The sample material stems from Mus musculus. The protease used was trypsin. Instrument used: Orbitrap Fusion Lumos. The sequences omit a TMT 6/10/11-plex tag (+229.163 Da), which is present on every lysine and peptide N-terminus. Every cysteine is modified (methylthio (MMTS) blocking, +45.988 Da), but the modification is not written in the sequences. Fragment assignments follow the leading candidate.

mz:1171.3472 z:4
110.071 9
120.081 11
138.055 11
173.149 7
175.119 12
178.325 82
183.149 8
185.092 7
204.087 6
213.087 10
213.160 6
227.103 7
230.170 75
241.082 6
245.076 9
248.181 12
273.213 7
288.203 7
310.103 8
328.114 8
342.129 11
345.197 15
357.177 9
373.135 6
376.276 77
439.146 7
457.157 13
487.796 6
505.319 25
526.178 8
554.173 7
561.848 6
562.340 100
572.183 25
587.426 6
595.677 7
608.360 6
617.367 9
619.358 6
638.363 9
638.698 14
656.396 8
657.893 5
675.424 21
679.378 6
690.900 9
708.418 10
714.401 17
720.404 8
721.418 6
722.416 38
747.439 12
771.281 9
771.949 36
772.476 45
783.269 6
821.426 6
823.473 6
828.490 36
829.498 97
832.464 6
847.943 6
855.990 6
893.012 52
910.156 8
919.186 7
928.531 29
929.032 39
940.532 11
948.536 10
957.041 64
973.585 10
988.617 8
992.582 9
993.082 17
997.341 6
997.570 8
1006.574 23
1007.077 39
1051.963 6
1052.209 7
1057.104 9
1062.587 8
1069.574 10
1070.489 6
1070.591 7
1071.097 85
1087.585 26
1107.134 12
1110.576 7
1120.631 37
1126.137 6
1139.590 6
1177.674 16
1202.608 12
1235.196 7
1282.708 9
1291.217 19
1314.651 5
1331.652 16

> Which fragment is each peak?
y1 +K at 376.276; y2 +E at 505.319; y3 +G at 562.340; y4 +L at 675.424; y5 +P at 772.476; y6 +G at 829.498; y8 +EE at 1087.585; y9 +D at 1202.608; y10 +E at 1331.652; b1 +D at 345.197; b4 +KRD at 973.585; b6++ +EL at 608.360; b7++ +V at 657.893; b8++ +E at 722.416; b9++ +V at 771.949; b10++ +I at 828.490; b11++ +E at 893.012; b11+++ at 595.677; b12++ +A at 928.531; b12+++ at 619.358; b13++ +G at 957.041; b13+++ at 638.363; b14++ +V at 1006.574; b15++ +E at 1071.097; b15+++ at 714.401; b16++ +V at 1120.631; b19++ +INN at 1291.217; y7-H2O at 940.532; y8-H2O at 1069.574; b13-NH3++ at 948.536; b14-H2O++ at 997.570; b15-NH3++ at 1062.587; b19-NH3++ at 1282.708; PD-CO internal at 185.092; PD internal at 213.087; LV internal at 213.160; DE internal at 245.076; PDE internal at 342.129; EAGV internal at 357.177; QED internal at 373.135; PDED internal at 457.157; PDEDD internal at 572.183; tag ion at 230.170; b13+++ isotope at 638.698; b12++ isotope at 929.032; b14++ isotope at 1007.077

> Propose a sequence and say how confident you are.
{"DKRDELVEVIEAGVEVINNPDEDDAQEDEEGPLGEK": 0.99}

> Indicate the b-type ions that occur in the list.
b1, b4, b6, b7, b8, b9, b10, b11, b12, b13, b14, b15, b16 and b19.

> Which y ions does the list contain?
y1, y2, y3, y4, y5, y6, y8, y9 and y10.